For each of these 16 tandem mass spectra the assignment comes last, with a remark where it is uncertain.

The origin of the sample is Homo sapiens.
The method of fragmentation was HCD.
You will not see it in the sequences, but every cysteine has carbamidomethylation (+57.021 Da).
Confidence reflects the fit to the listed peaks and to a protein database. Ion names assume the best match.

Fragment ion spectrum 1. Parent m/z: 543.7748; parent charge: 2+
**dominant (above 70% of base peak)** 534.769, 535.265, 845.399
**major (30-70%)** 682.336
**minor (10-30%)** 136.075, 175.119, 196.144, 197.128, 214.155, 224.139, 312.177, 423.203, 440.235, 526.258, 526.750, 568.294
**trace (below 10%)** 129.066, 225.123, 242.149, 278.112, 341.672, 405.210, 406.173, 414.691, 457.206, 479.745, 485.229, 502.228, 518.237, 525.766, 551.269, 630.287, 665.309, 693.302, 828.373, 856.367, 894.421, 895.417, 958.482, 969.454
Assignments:
175.119 → y(1) +R
312.177 → y(2) +H
440.235 → y(3) +Q
568.294 → y(4) +Q
682.336 → y(5) +N
341.672 → y(5)++
845.399 → y(6) +Y
423.203 → y(6)++
958.482 → y(7) +L
479.745 → y(7)++
242.149 → b(2) +QL
405.210 → b(3) +Y
551.269 → y(4)-NH3
665.309 → y(5)-NH3
828.373 → y(6)-NH3
414.691 → y(6)-NH3++
224.139 → b(2)-H2O
225.123 → b(2)-NH3
502.228 → b(4)-NH3
630.287 → b(5)-NH3
894.421 → b(7)-H2O
214.155 → a(2)
534.769 → prec-H2O++
535.265 → prec-NH3++
278.112 → YN internal
406.173 → YNQ internal
136.075 → Y immonium
895.417 → b(7)-H2O isotope
Candidate sequences:
#1 QLYNQQHR - 0.99
Molecular formula: C46H71N17O14 | Mass error: -1.5 ppm | Bond coverage: 7 of 7 | Organism: Homo sapiens

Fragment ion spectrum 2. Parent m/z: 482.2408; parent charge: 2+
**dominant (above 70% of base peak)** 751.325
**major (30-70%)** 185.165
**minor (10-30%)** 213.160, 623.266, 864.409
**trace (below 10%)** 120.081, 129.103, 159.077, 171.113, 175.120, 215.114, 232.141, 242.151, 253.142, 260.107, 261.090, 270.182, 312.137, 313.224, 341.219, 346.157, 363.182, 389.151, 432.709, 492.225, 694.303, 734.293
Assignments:
175.120 → y(1) +R
232.141 → y(2) +G
363.182 → y(3) +M
492.225 → y(4) +E
623.266 → y(5) +M
312.137 → y(5)++
694.303 → y(6) +A
751.325 → y(7) +G
864.409 → y(8) +L
432.709 → y(8)++
213.160 → b(2) +VL
270.182 → b(3) +G
341.219 → b(4) +A
215.114 → y(2)-NH3
346.157 → y(3)-NH3
734.293 → y(7)-NH3
185.165 → a(2)
313.224 → a(4)
171.113 → LG internal
242.151 → LGA internal
260.107 → GAM internal
261.090 → ME internal
389.151 → GAME internal
Candidate sequences:
#1 VLGAMEMGR - 0.99
Molecular formula: C39H70N12O12S2 | Mass error: -0.7 ppm | Bond coverage: 8 of 8

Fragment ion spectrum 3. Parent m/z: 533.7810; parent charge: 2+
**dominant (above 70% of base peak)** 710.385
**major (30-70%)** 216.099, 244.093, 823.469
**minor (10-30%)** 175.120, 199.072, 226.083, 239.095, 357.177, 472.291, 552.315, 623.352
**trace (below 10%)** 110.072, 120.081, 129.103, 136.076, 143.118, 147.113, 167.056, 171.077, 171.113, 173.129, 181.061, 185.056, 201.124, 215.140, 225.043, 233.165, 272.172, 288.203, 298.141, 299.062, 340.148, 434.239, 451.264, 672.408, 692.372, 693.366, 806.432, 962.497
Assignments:
175.120 → y(1) +R
288.203 → y(2) +I
451.264 → y(3) +Y
552.315 → y(4) +T
623.352 → y(5) +A
710.385 → y(6) +S
823.469 → y(7) +I
244.093 → b(2) +NE
357.177 → b(3) +I
434.239 → y(3)-NH3
692.372 → y(6)-H2O
226.083 → b(2)-H2O
340.148 → b(3)-NH3
216.099 → a(2)
173.129 → IS-CO internal
201.124 → IS internal
136.076 → Y immonium
Candidate sequences:
#1 NEISATYIR - 0.99
Molecular formula: C46H75N13O16 | Mass error: +1.8 ppm | Bond coverage: 7 of 8 | Organism: Homo sapiens

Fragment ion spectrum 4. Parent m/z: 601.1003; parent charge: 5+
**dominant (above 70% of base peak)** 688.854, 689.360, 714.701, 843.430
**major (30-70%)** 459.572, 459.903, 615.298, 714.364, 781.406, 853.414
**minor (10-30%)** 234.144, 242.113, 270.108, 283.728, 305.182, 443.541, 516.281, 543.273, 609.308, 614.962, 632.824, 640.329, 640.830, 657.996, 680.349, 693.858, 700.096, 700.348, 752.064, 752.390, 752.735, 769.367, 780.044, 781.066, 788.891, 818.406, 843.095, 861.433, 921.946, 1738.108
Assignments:
234.144 → y(2) +SK
305.182 → y(3) +A
516.281 → y(5) +PN
640.329 → y(12)++
688.854 → y(13)++ +P
459.572 → y(13)+++
788.891 → y(15)++ +EA
853.414 → y(16)++ +E
921.946 → y(17)++ +H
614.962 → y(17)+++
714.364 → y(20)+++ +GIK
752.064 → y(21)+++ +L
781.066 → y(22)+++ +S
843.095 → y(24)+++ +GE
680.349 → y(13)-NH3++
769.367 → b(14)-NH3++
459.903 → y(13)+++ isotope
640.830 → y(12)++ isotope
689.360 → y(13)++ isotope
714.701 → y(20)+++ isotope
781.406 → y(22)+++ isotope
Candidate sequences:
#1 [+43.0058]-STDKGESLGIKHEEAPGHRPTTNPNASK - 0.90
Molecular formula: C124H201N41O46 | Mass error: +0.1 ppm | Bond coverage: 12 of 27 | Organism: Homo sapiens

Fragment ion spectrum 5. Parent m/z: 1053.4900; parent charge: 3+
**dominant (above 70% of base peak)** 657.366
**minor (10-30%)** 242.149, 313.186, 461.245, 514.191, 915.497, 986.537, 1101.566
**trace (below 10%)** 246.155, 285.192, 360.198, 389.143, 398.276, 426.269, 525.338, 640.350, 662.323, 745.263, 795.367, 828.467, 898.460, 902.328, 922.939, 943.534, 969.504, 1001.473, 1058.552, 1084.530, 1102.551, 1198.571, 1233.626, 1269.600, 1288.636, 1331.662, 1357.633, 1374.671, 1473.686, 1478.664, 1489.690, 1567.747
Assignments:
246.155 → y(2) +AR
360.198 → y(3) +N
461.245 → y(4) +T
657.366 → y(6) +PV
943.534 → y(9) +ASK
1058.552 → y(10) +D
1331.662 → y(12) +SW
242.149 → b(3) +LGA
313.186 → SKP internal
389.143 → WDS internal
426.269 → KPVT internal
514.191 → PDWD internal
Candidate sequences:
#1 LGALVDSCAPGLCPDWDSWDASKPVTNAR - 0.90
Molecular formula: C136H208N38O45S2 | Mass error: -3.7 ppm | Bond coverage: 8 of 28 | Organism: Homo sapiens

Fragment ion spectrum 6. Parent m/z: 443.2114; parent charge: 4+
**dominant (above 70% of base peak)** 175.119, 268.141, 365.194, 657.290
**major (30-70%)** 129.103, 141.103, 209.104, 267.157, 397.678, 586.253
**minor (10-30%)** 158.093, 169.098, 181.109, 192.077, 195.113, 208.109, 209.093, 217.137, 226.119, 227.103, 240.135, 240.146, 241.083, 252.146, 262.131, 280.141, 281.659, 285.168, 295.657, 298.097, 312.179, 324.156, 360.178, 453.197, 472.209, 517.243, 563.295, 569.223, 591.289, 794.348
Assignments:
175.119 → y(1) +R
312.179 → y(2) +H
472.209 → y(3) +C
586.253 → y(4) +N
657.290 → y(5) +A
794.348 → y(6) +H
397.678 → y(6)++
517.243 → y(9)++ +PAA
285.168 → b(2) +QR
158.093 → y(1)-NH3
569.223 → y(4)-NH3
267.157 → b(2)-H2O
268.141 → b(2)-NH3
365.194 → b(3)-NH3
591.289 → b(5)-NH3
295.657 → b(5)-H2O++
360.178 → b(6)-H2O++
141.103 → PA-CO internal
169.098 → PA internal
181.109 → AH-CO internal
195.113 → PP internal
209.093 → PE-H2O internal
209.104 → AH internal
227.103 → PE internal
240.135 → PAA internal
280.141 → AAH internal
298.097 → CH internal
324.156 → PPE internal
453.197 → PPEE internal
Candidate sequences:
#1 QRPPEEPAAHANCHR - 0.99
Molecular formula: C72H112N28O23S | Mass error: -0.6 ppm | Bond coverage: 8 of 14 | Organism: Homo sapiens

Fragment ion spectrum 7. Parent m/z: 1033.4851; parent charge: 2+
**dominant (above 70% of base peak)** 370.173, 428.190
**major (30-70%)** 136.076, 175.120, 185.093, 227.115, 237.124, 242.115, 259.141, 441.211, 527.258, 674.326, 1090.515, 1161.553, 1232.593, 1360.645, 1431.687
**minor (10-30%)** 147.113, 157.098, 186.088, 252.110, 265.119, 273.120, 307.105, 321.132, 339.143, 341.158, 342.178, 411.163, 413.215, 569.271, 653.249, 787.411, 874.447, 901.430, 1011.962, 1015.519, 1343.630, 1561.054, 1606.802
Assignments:
227.115 → y(2) +HA
341.158 → y(3) +N
428.190 → y(4) +S
527.258 → y(5) +V
674.326 → y(6) +F
787.411 → y(7) +L
874.447 → y(8) +S
1090.515 → y(10) +SE
1161.553 → y(11) +A
1232.593 → y(12) +A
1360.645 → y(14) +GA
1431.687 → y(15) +A
265.119 → b(2) +YT
411.163 → y(4)-NH3
1343.630 → y(14)-NH3
237.124 → a(2)
157.098 → PS-CO internal
185.093 → PS internal
186.088 → GQ internal
242.115 → PSG internal
252.110 → NH internal
273.120 → SGQ internal
321.132 → SNH-H2O internal
339.143 → SNH internal
370.173 → PSGQ internal
441.211 → PSGQA internal
136.076 → Y immonium
Candidate sequences:
#1 YTPSGQAGAAASESLFVSNHA as its M+1 isotope - 0.85
#2 YTPSGQ[+0.9840]AGAAASESLFVSNHA - 0.05
Deamidation and a 13C precursor both add about 1 Da.
Molecular formula: C89H133N25O32 | Bond coverage: 13 of 20 | Organism: Homo sapiens

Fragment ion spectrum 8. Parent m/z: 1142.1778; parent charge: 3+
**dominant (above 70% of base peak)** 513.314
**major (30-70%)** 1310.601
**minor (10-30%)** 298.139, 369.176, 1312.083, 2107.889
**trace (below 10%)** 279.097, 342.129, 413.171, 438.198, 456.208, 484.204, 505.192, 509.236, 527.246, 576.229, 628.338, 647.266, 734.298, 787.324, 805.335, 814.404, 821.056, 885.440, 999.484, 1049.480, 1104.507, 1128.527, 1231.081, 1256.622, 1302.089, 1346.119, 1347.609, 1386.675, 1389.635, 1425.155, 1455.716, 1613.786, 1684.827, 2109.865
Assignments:
513.314 → y(5)
628.338 → y(6) +D
814.404 → y(8) +GE
885.440 → y(9) +A
999.484 → y(10) +N
1128.527 → y(11) +E
1256.622 → y(12) +K
1455.716 → y(14) +AQ
1613.786 → y(16) +SA
1684.827 → y(17) +A
1104.507 → y(21)++
1310.601 → y(26)++
1346.119 → y(27)++ +A
1389.635 → y(28)++ +S
1425.155 → y(29)++ +A
1049.480 → y(32)+++ +PEA
279.097 → b(2) +YD
505.192 → b(4) +PE
576.229 → b(5) +A
647.266 → b(6) +A
734.298 → b(7) +S
805.335 → b(8) +A
1302.089 → y(26)-NH3++
787.324 → b(8)-H2O
298.139 → PEA internal
342.129 → DPE internal
369.176 → PEAA internal
456.208 → PEAAS internal
527.246 → PEAASA internal
Candidate sequences:
#1 YDPEAASAPGSGNPCHEASAAQKENAGEDPGLAR - 0.99
Molecular formula: C140H214N44O55S | Mass error: +2.7 ppm | Bond coverage: 17 of 33 | Organism: Homo sapiens

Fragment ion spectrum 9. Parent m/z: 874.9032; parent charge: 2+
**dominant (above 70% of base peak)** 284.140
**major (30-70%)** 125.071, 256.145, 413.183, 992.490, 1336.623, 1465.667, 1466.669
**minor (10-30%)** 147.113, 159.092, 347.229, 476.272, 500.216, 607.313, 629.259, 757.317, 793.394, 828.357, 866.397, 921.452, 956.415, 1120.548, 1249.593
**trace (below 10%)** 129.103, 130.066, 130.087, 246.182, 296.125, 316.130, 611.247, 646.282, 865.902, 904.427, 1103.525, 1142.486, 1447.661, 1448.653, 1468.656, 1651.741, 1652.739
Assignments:
147.113 → y(1) +K
246.182 → y(2) +V
347.229 → y(3) +T
476.272 → y(4) +E
607.313 → y(5) +M
793.394 → y(6) +W
921.452 → y(7) +Q
992.490 → y(8) +A
1120.548 → y(9) +Q
1249.593 → y(10) +E
1336.623 → y(11) +S
1465.667 → y(12) +E
1651.741 → y(13) +W
284.140 → b(2) +PW
413.183 → b(3) +E
500.216 → b(4) +S
629.259 → b(5) +E
757.317 → b(6) +Q
828.357 → b(7) +A
956.415 → b(8) +Q
1142.486 → b(9) +W
129.103 → y(1)-H2O
130.087 → y(1)-NH3
904.427 → y(7)-NH3
1103.525 → y(9)-NH3
1447.661 → y(12)-H2O
611.247 → b(5)-H2O
256.145 → a(2)
865.902 → prec-H2O++
866.397 → prec-NH3++
316.130 → WE internal
159.092 → W immonium
1448.653 → y(12)-H2O isotope
1466.669 → y(12) isotope
1652.739 → y(13) isotope
Candidate sequences:
#1 PWESEQAQWMETVK - 0.99
Molecular formula: C78H113N19O25S | Mass error: +2.4 ppm | Bond coverage: 13 of 13 | Organism: Homo sapiens

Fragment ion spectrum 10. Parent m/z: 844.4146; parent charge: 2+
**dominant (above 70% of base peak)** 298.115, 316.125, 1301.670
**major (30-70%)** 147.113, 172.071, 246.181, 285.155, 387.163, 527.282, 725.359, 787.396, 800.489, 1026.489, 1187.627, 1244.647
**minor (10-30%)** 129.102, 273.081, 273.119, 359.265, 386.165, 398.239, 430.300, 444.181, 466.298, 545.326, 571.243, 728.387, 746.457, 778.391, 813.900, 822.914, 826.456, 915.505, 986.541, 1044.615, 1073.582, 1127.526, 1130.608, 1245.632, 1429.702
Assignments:
147.113 → y(1) +K
246.181 → y(2) +V
359.265 → y(3) +L
430.300 → y(4) +A
545.326 → y(5) +D
915.505 → y(8) +EQL
986.541 → y(9) +A
1073.582 → y(10) +S
1130.608 → y(11) +G
1187.627 → y(12) +G
1244.647 → y(13) +G
1301.670 → y(14) +G
787.396 → y(18)++
172.071 → b(2) +[+43.0058]-AG
316.125 → b(4) +SG
387.163 → b(5) +A
444.181 → b(6) +G
129.102 → y(1)-H2O
778.391 → y(18)-H2O++
298.115 → b(4)-H2O
273.119 → GSGA internal
Candidate sequences:
#1 [+43.0058]-AGSGAGGGGSAEQLDALVK - 0.99
Molecular formula: C68H114N22O28 | Mass error: -1.6 ppm | Bond coverage: 15 of 18 | Organism: Homo sapiens

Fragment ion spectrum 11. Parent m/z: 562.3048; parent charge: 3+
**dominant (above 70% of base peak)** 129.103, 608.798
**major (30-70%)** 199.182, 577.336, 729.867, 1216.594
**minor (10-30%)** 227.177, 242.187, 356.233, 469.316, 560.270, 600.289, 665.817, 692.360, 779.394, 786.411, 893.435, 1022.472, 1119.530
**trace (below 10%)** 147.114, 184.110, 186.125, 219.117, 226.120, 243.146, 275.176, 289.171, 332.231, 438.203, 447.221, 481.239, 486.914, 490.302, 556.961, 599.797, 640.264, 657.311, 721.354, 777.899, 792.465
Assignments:
147.114 → y(1) +K
332.231 → y(3) +GK
490.302 → y(5) +GT
577.336 → y(6) +S
289.171 → y(6)++
692.360 → y(7) +D
779.394 → y(8) +S
893.435 → y(9) +N
447.221 → y(9)++
1022.472 → y(10) +E
1119.530 → y(11) +P
560.270 → y(11)++
1216.594 → y(12) +P
608.798 → y(12)++
665.817 → y(13)++ +N
729.867 → y(14)++ +K
486.914 → y(14)+++
786.411 → y(15)++ +L
227.177 → b(2) +IL
469.316 → b(4) +KN
792.465 → b(7) +PPE
129.103 → y(1)-H2O
599.797 → y(12)-H2O++
600.289 → y(12)-NH3++
657.311 → y(13)-NH3++
721.354 → y(14)-NH3++
777.899 → y(15)-NH3++
275.176 → b(5)-NH3++
199.182 → a(2)
186.125 → GK internal
242.187 → LK internal
243.146 → KN internal
356.233 → LKN internal
438.203 → NPPE internal
640.264 → PPENSD internal
Candidate sequences:
#1 ILKNPPENSDSGTGKK - 0.99
Molecular formula: C71H121N21O26 | Mass error: +7.9 ppm | Bond coverage: 13 of 15 | Organism: Homo sapiens

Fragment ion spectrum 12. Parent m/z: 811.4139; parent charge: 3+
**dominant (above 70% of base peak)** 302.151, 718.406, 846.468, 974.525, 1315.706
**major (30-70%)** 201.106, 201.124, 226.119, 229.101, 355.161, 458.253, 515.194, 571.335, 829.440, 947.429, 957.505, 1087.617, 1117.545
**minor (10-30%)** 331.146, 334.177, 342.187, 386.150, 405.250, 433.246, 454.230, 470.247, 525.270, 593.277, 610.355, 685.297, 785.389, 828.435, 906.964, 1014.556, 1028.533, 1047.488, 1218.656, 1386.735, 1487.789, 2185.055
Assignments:
302.151 → y(2) +PW
458.253 → y(3) +R
571.335 → y(4) +I
718.406 → y(5) +F
846.468 → y(6) +Q
974.525 → y(7) +Q
1087.617 → y(8) +L
1218.656 → y(9) +M
1315.706 → y(10) +P
1386.735 → y(11) +A
334.177 → b(3) +LGY
433.246 → b(4) +V
593.277 → b(5) +C
947.429 → b(8) +PQE
1117.545 → b(10) +VA
829.440 → y(6)-NH3
957.505 → y(7)-NH3
405.250 → a(4)
201.106 → PM-CO internal
226.119 → PQ internal
229.101 → PM internal
342.187 → PML internal
355.161 → PQE internal
386.150 → CPQ internal
454.230 → PQEV internal
470.247 → PMLQ internal
515.194 → CPQE internal
525.270 → PQEVA internal
Candidate sequences:
#1 LGYVCPQEVAPMLQQFIRPW - 0.99
Molecular formula: C113H170N28O28S2 | Mass error: +0.7 ppm | Bond coverage: 14 of 19

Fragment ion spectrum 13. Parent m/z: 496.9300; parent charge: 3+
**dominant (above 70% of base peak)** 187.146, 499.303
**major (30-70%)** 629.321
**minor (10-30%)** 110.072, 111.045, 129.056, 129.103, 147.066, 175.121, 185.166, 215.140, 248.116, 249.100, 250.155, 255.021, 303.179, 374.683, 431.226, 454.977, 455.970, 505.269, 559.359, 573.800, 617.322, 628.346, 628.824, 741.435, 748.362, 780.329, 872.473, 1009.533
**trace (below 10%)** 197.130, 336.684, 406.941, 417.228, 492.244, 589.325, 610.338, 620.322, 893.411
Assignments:
175.121 → y(1) +R
303.179 → y(2) +Q
499.303 → y(4) +PV
250.155 → y(4)++
628.346 → y(5) +E
741.435 → y(6) +L
872.473 → y(7) +M
1009.533 → y(8) +H
505.269 → y(8)++
573.800 → y(9)++ +H
215.140 → b(2) +TL
617.322 → b(5) +QHH
748.362 → b(6) +M
374.683 → b(6)++
431.226 → b(7)++ +L
610.338 → y(5)-H2O
628.824 → y(10)-H2O++
629.321 → y(10)-NH3++
197.130 → b(2)-H2O
187.146 → a(2)
589.325 → a(5)
110.072 → H immonium
Candidate sequences:
#1 TLQHHMLEPVQR - 0.90
Molecular formula: C64H105N21O18S | Mass error: +1.0 ppm | Bond coverage: 9 of 11

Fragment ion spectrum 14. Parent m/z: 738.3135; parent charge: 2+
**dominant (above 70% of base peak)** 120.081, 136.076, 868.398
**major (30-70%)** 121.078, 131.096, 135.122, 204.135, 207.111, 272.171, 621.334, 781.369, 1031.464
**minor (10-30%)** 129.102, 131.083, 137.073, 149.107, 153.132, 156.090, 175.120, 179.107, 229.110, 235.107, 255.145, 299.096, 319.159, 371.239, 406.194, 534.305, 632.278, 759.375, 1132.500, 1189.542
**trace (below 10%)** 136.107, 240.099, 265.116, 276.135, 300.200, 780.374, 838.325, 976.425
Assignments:
175.120 → y(1) +R
272.171 → y(2) +P
371.239 → y(3) +V
534.305 → y(4) +Y
621.334 → y(5) +S
781.369 → y(6) +C
868.398 → y(7) +S
1031.464 → y(8) +Y
1132.500 → y(9) +T
1189.542 → y(10) +G
255.145 → y(2)-NH3
136.076 → Y immonium
Candidate sequences:
#1 NGN[+0.9840]GTYSCSYVPR - 0.50
#2 N[+0.9840]GNGTYSCSYVPR - 0.50
Positional isomers that this scan does not fully resolve.
Organism: Homo sapiens

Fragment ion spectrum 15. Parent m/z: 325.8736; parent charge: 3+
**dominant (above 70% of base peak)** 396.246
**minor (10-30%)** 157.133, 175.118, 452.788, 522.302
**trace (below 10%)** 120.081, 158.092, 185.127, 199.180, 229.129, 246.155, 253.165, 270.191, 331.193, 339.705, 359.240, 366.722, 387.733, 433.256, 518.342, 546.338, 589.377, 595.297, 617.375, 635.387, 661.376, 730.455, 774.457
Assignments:
175.118 → y(1) +R
246.155 → y(2) +A
359.240 → y(3) +I
522.302 → y(4) +Y
339.705 → y(5)++ +R
396.246 → y(6)++ +L
452.788 → y(7)++ +I
185.127 → b(2) +AI
617.375 → b(5) +LRY
730.455 → b(6) +I
158.092 → y(1)-NH3
229.129 → y(2)-NH3
661.376 → y(5)-NH3
331.193 → y(5)-NH3++
774.457 → y(6)-NH3
387.733 → y(6)-NH3++
157.133 → a(2)
589.377 → a(5)
270.191 → LR internal
433.256 → LRY internal
546.338 → ILRY internal
Candidate sequences:
#1 AILRYIAR - 0.99
Molecular formula: C45H78N14O10 | Mass error: -3.6 ppm | Bond coverage: 7 of 7

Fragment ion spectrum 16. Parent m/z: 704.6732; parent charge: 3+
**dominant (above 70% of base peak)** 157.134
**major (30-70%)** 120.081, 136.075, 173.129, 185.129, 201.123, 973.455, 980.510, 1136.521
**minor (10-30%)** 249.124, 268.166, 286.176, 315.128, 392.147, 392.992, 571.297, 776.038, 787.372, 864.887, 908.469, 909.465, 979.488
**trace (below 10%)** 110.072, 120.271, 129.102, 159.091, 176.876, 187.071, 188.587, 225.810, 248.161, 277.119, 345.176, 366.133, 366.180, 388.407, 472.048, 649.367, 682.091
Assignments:
248.161 → y(2) +TK
571.297 → y(4) +WH
787.372 → y(6) +TD
973.455 → y(7) +W
1136.521 → y(8) +Y
185.129 → b(2) +AI
286.176 → b(3) +T
129.102 → y(1)-H2O
268.166 → b(3)-H2O
157.134 → a(2)
173.129 → TV-CO internal
201.123 → TV internal
249.124 → FE-CO internal
277.119 → FE internal
392.147 → FED internal
110.072 → H immonium
120.081 → F immonium
136.075 → Y immonium
159.091 → W immonium
Candidate sequences:
#1 AITVFEDSLYWTDWHTK - 0.90
Molecular formula: C100H138N22O29 | Mass error: -1.1 ppm | Bond coverage: 7 of 16 | Organism: Homo sapiens